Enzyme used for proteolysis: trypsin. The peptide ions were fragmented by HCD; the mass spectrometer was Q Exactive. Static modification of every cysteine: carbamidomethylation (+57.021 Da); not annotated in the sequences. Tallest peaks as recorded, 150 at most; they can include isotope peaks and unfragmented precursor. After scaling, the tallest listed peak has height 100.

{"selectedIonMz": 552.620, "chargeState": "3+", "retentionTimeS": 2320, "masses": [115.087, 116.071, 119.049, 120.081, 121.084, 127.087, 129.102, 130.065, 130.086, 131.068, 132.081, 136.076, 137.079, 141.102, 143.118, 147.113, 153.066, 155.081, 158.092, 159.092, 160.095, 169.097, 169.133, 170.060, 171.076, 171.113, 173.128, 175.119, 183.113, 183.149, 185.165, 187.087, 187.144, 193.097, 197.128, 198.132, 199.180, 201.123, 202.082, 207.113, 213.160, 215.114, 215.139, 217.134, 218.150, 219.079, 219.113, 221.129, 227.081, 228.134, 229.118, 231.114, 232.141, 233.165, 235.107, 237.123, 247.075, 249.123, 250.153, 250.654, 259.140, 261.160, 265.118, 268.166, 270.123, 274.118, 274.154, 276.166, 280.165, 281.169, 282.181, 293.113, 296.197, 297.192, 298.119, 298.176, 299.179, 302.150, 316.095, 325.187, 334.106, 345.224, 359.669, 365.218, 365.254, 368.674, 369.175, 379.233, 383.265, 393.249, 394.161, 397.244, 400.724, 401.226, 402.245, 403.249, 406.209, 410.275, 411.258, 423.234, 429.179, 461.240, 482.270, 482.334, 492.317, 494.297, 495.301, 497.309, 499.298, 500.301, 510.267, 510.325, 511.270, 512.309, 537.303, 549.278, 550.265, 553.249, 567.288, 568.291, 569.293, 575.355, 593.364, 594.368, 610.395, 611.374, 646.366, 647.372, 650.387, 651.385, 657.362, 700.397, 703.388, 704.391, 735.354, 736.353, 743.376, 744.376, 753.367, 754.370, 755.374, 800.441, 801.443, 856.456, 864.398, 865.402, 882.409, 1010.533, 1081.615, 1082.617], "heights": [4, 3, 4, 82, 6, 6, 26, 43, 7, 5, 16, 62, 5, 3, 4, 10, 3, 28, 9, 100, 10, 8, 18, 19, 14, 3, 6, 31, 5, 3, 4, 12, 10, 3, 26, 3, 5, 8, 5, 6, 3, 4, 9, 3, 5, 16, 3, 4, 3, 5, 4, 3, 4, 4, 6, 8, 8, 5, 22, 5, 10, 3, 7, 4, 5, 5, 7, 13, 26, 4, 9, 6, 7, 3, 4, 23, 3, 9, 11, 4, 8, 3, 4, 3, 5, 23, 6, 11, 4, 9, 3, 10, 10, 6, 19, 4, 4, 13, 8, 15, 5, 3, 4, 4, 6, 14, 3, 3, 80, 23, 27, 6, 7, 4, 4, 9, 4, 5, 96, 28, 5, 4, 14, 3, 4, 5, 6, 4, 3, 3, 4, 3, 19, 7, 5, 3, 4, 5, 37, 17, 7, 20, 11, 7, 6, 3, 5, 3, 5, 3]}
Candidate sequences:
1) VPVTITYEWGSFTR 0.99
Molecular formula: C78H114N18O22
Theoretical neutral mass: 1654.8355 Da
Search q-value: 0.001
Measured neutral mass: 1654.838 Da
Order not fixed by the main ion series: V1-P2
What each peak is:
mz,ion
120.081,immonium F
121.084,immonium F isotope
136.076,immonium Y
137.079,immonium Y isotope
158.092,y1-NH3
159.092,immonium W
160.095,immonium W isotope
169.133,a2
173.128,internal-VT-CO
175.119,y1
183.113,internal-VT-H2O
187.144,internal-TI-CO
197.128,b2
198.132,b2 isotope
201.123,internal-VT
207.113,internal-SF-CO
215.139,internal-TI
221.129,internal-FT-CO
231.114,internal-FT-H2O
235.107,internal-SF
237.123,internal-TY-CO
249.123,internal-FT
259.140,y2-NH3
265.118,internal-TY
276.166,y2
280.165,internal-PVT-H2O
281.169,internal-PVT-H2O isotope
293.113,internal-YE
296.197,b3
298.176,internal-PVT
299.179,internal-PVT isotope
368.674,y6-NH3²⁺
369.175,y6-NH3²⁺ isotope
379.233,b4-H2O
394.161,internal-TYE
397.244,b4
406.209,y3-NH3
411.258,internal-PVTI
423.234,y3
482.334,a5
492.317,b5-H2O
510.267,y4
510.325,b5
511.270,y4 isotope
512.309,internal-PVTIT
549.278,y5-H2O
550.265,y5-NH3
567.288,y5
568.291,y5 isotope
569.293,y5 2nd isotope
593.364,b6-H2O
594.368,b6-H2O isotope
611.374,b6
735.354,y6-H2O
736.353,y6-H2O isotope
753.367,y6
754.370,y6 isotope
755.374,y6 2nd isotope
864.398,y7-H2O
865.402,y7-H2O isotope
882.409,y7